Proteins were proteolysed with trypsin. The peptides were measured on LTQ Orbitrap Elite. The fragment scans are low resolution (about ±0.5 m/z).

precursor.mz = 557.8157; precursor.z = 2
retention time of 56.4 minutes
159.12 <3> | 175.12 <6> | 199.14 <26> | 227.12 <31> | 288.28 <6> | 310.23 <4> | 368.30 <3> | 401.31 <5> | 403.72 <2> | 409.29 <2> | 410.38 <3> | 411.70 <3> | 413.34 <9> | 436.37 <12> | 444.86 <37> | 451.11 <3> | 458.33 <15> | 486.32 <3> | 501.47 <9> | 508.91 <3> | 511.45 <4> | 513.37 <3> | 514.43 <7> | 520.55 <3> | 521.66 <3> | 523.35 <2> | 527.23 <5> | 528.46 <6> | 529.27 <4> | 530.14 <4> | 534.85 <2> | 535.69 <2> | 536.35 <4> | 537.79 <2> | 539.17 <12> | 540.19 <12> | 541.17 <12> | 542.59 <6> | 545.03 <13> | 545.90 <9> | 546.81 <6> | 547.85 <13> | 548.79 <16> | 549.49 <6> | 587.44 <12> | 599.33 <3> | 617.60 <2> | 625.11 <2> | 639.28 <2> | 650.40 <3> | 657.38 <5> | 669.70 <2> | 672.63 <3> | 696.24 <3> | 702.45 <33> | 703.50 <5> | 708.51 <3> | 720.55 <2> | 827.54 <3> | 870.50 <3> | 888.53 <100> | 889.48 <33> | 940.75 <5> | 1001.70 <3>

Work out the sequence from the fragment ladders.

From precursor m/z 557.8157 and charge 2+, the neutral mass comes to 1113.617 Da.

Reading from the C-terminal end, the y series starts at water plus a proton (19.018):
y1 175.12: +156.10 = R
y2 288.28: +113.16 = L/I
y3 401.31: +113.03 = L/I
y4 458.33: +57.02 = G
y5 587.44: +129.11 = E
y6 702.45: +115.01 = D
y7 888.53: +186.08 = W
y8 1001.70: +113.17 = L/I
From the last y ion to the intact peptide (MH+): 112.92 = L/I

Series: b; read from: N-terminus; start: a proton (1.007):
b2 227.12: +226.11 = a mass that would fit E + P, or L/I + L/I
b3 413.34: +186.22 = W
b4 528.46: +115.12 = D
b5 657.38: +128.92 = E
b7 827.54: +170.16 = a mass that would fit A + V, or G + L/I
Subtract the last b ion from the whole peptide (MH+, less water): 269.07 = a mass that would fit L/I + R

The peptide matched here is LLWDEGLLR; its mass is calculated as 1113.618 Da. Telling L from I takes more than these masses.

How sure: high
Labelled peaks: 159.12 = imm(W), 175.12 = y1+, 199.14 = a2+, 227.12 = b2+, 288.28 = y2+, 401.31 = y3+, 413.34 = b3+, 444.86 = y7++, 458.33 = y4+, 501.47 = y8++, 528.46 = b4+, 548.79 = precursor-H2O++, 587.44 = y5+, 657.38 = b5+, 702.45 = y6+, 703.50 = y6+ iso1, 827.54 = b7+, 870.50 = y7-H2O+, 888.53 = y7+, 889.48 = y7+ iso1, 1001.70 = y8+